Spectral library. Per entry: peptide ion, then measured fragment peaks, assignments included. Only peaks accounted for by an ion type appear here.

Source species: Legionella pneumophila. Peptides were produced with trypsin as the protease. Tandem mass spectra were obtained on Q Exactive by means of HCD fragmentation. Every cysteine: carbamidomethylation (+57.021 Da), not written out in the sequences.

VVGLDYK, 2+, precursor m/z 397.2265
129.102 | 0.161 (y1-H2O)
130.086 | 0.061 (y1-NH3)
136.076 | 0.193 (imm. Y)
147.113 | 0.157 (y1)
171.149 | 1.000 (a2)
199.144 | 0.202 (b2)
286.139 | 0.237 (int(GLD))
292.165 | 0.054 (y2-H2O)
310.176 | 0.509 (y2)
385.207 | 0.054 (int(VGLD))
425.202 | 0.108 (y3)
449.203 | 0.026 (int(GLDY))
520.276 | 0.022 (y4-H2O)
538.287 | 0.023 (y4)
577.297 | 0.021 (y5-H2O)
595.308 | 0.860 (y5)
694.377 | 0.256 (y6)
Confidence in the match: confident

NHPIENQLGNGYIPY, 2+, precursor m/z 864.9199
101.071 | 0.045 (imm. Q)
136.076 | 0.177 (imm. Y)
182.081 | 0.040 (y1)
252.109 | 0.057 (b2)
279.134 | 1.000 (y2)
339.166 | 0.062 (int(IEN-H2O))
356.192 | 0.690 (int(NQL))
357.177 | 0.029 (int(IEN))
392.217 | 0.042 (y3)
579.269 | 0.028 (b11-NH3²⁺)
587.784 | 0.146 (b11²⁺)
833.390 | 0.053 (b7)
946.474 | 0.061 (b8)
1003.497 | 0.031 (b9)
1117.538 | 0.027 (b10)
1174.560 | 0.059 (b11)
1320.599 | 0.033 (b12-NH3)
1337.623 | 0.114 (b12)
1433.681 | 0.042 (b13-NH3)
1450.706 | 0.118 (b13)
Confidence in the match: confident